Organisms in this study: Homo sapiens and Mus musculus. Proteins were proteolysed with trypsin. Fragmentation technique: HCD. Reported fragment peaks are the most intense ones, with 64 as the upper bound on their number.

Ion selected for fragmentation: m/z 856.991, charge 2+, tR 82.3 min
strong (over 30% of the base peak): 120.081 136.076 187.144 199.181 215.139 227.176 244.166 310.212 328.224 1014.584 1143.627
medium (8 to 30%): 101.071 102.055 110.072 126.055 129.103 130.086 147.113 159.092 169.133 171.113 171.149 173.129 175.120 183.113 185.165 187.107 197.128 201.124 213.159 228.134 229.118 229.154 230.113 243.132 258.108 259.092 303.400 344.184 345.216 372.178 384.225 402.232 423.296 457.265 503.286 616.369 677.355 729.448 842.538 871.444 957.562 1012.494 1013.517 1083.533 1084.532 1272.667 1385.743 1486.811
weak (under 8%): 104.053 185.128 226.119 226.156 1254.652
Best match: IITLEEGDLILTGTPK, 0.75; else IITLEEGDIILTGTPK, 0.20
Annotation for the first candidate:
- 102.055: imm E
- 129.103: y(1)-H2O
- 130.086: y(1)-NH3
- 147.113: y(1)
- 187.144: internal IT-CO
- 197.128: internal IT-H2O
- 199.181: a(2)
- 201.124: internal DL-CO
- 215.139: internal IT
- 226.156: y(2)-H2O
- 227.176: b(2)
- 229.118: internal DL
- 243.132: internal LE
- 244.166: y(2)
- 259.092: internal EE
- 310.212: b(3)-H2O
- 328.224: b(3)
- 344.184: internal TLE
- 345.216: y(3)
- 372.178: internal LEE
- 384.225: y(4)-H2O
- 402.232: y(4)
- 423.296: b(4)-H2O
- 457.265: internal ITLE
- 503.286: y(5)
- 616.369: y(6)
- 729.448: y(7)
- 842.538: y(8)
- 871.444: b(8)
- 957.562: y(9)
- 1014.584: y(10)
- 1143.627: y(11)
- 1254.652: y(12)-H2O
- 1272.667: y(12)
- 1385.743: y(13)
- 1486.811: y(14)